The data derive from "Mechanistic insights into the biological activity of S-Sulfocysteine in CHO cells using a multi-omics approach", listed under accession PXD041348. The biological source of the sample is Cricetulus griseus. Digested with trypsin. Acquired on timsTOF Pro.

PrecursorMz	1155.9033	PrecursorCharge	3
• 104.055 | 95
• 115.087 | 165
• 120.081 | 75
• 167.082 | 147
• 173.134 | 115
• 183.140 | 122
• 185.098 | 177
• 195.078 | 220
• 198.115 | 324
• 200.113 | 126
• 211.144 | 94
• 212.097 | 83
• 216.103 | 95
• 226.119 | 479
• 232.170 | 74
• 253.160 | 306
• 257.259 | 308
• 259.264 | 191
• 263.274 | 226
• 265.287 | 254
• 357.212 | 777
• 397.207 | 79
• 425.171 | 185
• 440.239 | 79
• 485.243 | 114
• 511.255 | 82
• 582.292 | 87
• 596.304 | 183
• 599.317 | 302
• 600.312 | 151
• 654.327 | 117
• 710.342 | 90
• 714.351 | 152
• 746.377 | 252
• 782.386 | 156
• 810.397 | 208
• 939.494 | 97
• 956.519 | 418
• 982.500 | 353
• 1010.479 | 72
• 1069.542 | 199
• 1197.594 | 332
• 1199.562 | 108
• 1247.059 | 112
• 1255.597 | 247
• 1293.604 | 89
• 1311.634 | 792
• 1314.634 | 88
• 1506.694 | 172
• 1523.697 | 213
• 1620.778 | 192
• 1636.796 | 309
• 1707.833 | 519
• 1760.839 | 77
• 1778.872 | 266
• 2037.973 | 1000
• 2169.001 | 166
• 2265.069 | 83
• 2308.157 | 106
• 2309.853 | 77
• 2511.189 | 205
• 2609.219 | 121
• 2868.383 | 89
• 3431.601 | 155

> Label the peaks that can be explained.
2037.973 b16+, 1311.634 b9+, 357.212 y3+, 1707.833 b13+, 226.119 PQ internal, 956.519 y9+, 982.500 b6+, 1197.594 b8+, 1636.796 b12+, 599.317 y6+, 1778.872 b14+, 746.377 y7+, 1069.542 b7+, 596.304 PDLAAQ internal, 1506.694 b11-NH3+, 2169.001 b17+, 782.386 b4+, 600.312 PLFAGN internal, 654.327 b3+, 939.494 y9-NH3+, 104.055 immonium M, 211.144 PL internal, 582.292 y6-NH3+, 2265.069 b18-NH3+, 511.255 y5-NH3+, 397.207 PDLA internal, 120.081 immonium F

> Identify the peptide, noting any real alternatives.
[TMTpro]-SMMQSLSQNPDLAAQMMLNNPLFAGNPQL
ID confidence: 0.99

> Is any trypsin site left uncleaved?
Zero missed sites.